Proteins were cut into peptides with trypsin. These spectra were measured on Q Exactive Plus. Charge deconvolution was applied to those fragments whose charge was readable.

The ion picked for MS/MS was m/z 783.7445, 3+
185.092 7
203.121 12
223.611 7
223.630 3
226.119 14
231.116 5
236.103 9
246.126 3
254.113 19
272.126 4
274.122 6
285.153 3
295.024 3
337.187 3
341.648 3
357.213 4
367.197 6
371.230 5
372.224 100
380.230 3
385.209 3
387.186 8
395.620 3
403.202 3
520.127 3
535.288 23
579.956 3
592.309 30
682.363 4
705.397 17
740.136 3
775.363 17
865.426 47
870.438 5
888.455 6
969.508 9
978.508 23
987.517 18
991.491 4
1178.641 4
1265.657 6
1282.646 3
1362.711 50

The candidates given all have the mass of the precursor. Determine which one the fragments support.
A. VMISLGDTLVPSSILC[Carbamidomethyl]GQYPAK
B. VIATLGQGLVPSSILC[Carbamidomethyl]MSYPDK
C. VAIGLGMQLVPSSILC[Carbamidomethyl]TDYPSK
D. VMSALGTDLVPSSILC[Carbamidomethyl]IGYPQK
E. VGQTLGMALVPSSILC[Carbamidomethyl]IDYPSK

Option D, VMSALGTDLVPSSILC[Carbamidomethyl]IGYPQK.

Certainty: 99%
Peak annotations:
ion	m/z
y3	372.224
y12	1362.711
y7	865.426
y5	592.309
y8	978.508
y4	535.288
internal PSS-H2O	254.113
b10	987.517
b8	775.363
y6	705.397
internal PQ	226.119
a2	203.121
b10-H2O	969.508
internal LGTD	387.186
internal PS	185.092
b9	888.455
y11	1265.657
internal LC[Carbamidomethyl]	274.122
b9-H2O	870.438
b2	231.116
internal PSS	272.126
y10	1178.641
internal LC[Carbamidomethyl]-CO	246.126
internal PSSI	385.209
internal MSAL	403.202